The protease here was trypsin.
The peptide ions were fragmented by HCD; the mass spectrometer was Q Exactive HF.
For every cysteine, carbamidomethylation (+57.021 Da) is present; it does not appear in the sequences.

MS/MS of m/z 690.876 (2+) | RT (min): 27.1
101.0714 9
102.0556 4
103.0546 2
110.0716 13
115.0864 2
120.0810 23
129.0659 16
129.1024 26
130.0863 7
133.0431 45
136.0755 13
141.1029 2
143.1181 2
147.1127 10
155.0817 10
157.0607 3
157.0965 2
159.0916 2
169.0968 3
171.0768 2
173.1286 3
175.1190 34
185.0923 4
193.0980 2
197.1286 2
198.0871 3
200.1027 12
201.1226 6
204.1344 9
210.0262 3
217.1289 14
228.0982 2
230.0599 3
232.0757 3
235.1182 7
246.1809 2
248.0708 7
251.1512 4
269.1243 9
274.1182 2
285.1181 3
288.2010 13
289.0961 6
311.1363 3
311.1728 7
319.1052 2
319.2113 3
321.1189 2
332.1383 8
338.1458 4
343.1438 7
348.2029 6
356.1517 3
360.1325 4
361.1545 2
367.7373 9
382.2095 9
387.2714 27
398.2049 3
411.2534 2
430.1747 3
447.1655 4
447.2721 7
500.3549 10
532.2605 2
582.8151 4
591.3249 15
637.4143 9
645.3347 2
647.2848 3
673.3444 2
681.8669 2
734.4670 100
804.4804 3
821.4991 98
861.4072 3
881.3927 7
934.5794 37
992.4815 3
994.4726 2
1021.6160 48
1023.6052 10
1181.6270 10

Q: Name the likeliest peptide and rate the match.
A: AGACSLSPHIVLR
Certainty: confident

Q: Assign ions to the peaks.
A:
* 101.07 = a2
* 110.07 = immonium H
* 129.07 = b2
* 133.04 = immonium C(cam)
* 157.10 = int SP-CO
* 173.13 = int SL-CO
* 175.12 = y1
* 185.09 = int SP
* 200.10 = b3
* 201.12 = int SL
* 230.06 = int CS-H2O
* 232.08 = int AC
* 235.12 = int PH
* 248.07 = int CS
* 251.15 = int HI
* 288.20 = y2
* 289.10 = int GAC
* 319.11 = int ACS
* 332.14 = a4
* 343.14 = int CSL-H2O
* 348.20 = int PHI
* 360.13 = b4
* 361.15 = int CSL
* 367.74 = y6²⁺
* 387.27 = y3
* 411.25 = y7²⁺
* 447.17 = b5
* 447.27 = int PHIV
* 500.35 = y4
* 582.82 = y10-NH3²⁺
* 591.32 = y10²⁺
* 637.41 = y5
* 647.28 = b7
* 681.87 = precursor-H2O²⁺
* 734.47 = y6
* 821.50 = y7
* 881.39 = b9
* 934.58 = y8
* 994.47 = b10
* 1021.62 = y9

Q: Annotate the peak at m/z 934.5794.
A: The ion observed at m/z 934.5794 is y8. It represents the last 8 residues (LSPHIVLR), charge 1+.

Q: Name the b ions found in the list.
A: b2, b3, b4, b5, b7, b9 and b10.

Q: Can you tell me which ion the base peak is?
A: m/z 734.4670 represents y6, namely the last 6 residues (PHIVLR), charge 1+.

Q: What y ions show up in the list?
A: y1, y2, y3, y4, y5, y6, y7, y8, y9 and y10.